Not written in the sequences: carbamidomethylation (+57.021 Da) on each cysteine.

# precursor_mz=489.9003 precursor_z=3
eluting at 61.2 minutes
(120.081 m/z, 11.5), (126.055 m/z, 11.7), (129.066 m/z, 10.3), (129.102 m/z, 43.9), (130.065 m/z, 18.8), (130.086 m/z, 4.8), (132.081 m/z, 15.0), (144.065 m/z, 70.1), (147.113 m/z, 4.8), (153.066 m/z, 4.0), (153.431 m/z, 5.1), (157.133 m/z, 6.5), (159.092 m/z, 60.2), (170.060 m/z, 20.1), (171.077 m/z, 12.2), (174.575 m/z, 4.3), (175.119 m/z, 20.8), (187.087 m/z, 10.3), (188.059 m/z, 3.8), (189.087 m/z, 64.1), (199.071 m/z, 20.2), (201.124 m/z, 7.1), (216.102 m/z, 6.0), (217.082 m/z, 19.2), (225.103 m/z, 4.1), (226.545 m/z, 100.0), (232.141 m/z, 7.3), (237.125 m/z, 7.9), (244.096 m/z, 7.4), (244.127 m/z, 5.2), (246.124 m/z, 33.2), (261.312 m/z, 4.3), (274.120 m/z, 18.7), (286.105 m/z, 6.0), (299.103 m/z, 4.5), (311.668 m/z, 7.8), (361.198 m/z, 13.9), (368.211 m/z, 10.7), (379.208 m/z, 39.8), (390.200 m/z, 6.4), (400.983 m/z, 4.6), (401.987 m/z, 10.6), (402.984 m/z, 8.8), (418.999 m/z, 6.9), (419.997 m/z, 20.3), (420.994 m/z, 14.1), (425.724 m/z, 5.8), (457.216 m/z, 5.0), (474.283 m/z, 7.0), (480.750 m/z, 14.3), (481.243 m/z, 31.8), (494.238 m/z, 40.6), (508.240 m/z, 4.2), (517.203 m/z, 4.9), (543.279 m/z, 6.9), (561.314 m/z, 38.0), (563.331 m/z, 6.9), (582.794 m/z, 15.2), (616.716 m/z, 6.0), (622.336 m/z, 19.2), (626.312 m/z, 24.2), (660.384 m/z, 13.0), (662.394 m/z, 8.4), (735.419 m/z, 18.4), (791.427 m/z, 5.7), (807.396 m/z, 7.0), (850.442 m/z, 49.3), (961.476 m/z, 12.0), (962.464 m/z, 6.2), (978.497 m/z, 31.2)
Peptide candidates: {"DTSWQDLKDFGR": 0.99}
Mods: none | Formula: C64H94N18O22 | Theoretical neutral mass: 1466.6790 Da | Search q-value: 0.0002 | Precursor neutral mass: 1466.679 Da | Order not fixed by the main ion series: D1-T2
Ions assigned: 189.087 (a2), 159.092 (imm W), 850.442 (y7), 494.238 (y4), 379.208 (y3), 246.124 (internal-SW-CO), 481.243 (y8-NH3 2+), 978.497 (y8), 626.312 (y10 2+), 175.119 (y1), 199.071 (b2-H2O), 622.336 (y5), 217.082 (b2), 274.120 (internal-SW), 735.419 (y6), 582.794 (y9 2+), 480.750 (y8-H2O 2+), 961.476 (y8-NH3), 120.081 (imm F), 368.211 (y6 2+), 311.668 (y5 2+), 232.141 (y2), 286.105 (b3-H2O), 425.724 (y7 2+), 244.127 (internal-KD), 517.203 (internal-SWQD)
Likely co-fragmented peptide: TYKDEGLVSLWR, 3+, precursor 489.59. Ions: 361.198 (y2), 474.283 (y3), 508.240 (b4), 561.314 (y4), 660.384 (y5)

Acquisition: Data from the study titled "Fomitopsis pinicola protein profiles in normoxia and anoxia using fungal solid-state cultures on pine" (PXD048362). This one is from Fomitopsis pinicola. Enzymatic digestion was performed using trypsin. MS instrument: Orbitrap Exploris 480.